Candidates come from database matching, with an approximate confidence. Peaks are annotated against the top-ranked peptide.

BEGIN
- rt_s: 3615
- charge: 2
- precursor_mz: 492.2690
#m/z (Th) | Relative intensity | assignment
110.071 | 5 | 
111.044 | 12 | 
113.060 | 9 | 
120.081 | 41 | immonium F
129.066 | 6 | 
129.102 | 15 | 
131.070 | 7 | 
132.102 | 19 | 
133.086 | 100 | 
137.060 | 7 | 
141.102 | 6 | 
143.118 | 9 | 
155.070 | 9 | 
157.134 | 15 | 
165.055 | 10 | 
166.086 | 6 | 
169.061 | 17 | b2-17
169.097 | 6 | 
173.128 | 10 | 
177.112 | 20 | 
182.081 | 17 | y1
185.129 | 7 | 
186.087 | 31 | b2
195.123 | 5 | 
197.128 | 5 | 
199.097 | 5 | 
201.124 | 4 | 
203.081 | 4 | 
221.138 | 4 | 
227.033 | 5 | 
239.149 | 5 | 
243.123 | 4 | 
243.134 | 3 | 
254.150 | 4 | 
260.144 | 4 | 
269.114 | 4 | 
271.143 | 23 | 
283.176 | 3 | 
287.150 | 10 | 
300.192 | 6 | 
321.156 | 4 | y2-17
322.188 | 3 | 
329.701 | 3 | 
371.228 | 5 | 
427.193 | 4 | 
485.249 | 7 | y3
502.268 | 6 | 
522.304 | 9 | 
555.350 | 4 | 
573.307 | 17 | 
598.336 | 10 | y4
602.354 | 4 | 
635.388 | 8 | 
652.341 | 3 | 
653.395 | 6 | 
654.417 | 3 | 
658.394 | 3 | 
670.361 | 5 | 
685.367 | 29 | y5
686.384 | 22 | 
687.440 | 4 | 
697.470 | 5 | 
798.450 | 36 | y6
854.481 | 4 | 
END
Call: GQISIFRY
Chance of being right: 99%
Calculated monoisotopic mass: 982.5236 Da
Intensity explained: 28%
Species: Homo sapiens
Order not fixed by the main ion series: G1-Q2, F6-R7

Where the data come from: Sample origin: Homo sapiens. Sample conditions: material: lung tumor tissue; clinical group: non-small cell lung carcinoma; extract: MHC class I immunoprecipitation (W6/32), eluted peptides. No protease was added before measurement. The data come from orbitrap.